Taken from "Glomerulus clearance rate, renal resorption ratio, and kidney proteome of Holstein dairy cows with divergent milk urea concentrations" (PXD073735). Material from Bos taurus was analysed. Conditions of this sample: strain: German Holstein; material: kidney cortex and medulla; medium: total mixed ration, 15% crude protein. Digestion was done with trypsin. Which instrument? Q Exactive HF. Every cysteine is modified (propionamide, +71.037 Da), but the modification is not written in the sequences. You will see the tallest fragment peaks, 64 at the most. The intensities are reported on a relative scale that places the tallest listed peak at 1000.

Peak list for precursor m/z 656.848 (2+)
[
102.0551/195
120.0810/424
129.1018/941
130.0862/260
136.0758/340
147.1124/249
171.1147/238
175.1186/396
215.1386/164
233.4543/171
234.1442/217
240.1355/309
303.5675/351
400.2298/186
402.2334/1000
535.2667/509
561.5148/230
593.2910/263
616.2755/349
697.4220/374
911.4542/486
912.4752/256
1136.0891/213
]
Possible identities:
  KEGWDPVVPASK (prob. 90%)
Mods: none
Calculated mass: 1311.6823 Da
Matched intensity: 54%
Backbone bonds with an ion: 4 of 11
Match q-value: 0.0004
Protein: Nestin (NES, A0AAA9SDR8)
Protein's organism: Bos taurus
Observed mass: 1311.681 Da
Peaks accounted for:
[
102.0551/195 = imm(E)
120.0810/424 = ?
129.1018/941 = y_1-H2O
130.0862/260 = y_1-NH3
136.0758/340 = ?
147.1124/249 = y_1
171.1147/238 = ?
175.1186/396 = ?
215.1386/164 = ?
233.4543/171 = ?
234.1442/217 = y_2
240.1355/309 = b_2-H2O
303.5675/351 = ?
400.2298/186 = ?
402.2334/1000 = y_4
535.2667/509 = ?
561.5148/230 = ?
593.2910/263 = ?
616.2755/349 = b_5
697.4220/374 = y_7
911.4542/486 = b_8
912.4752/256 = ?
1136.0891/213 = ?
]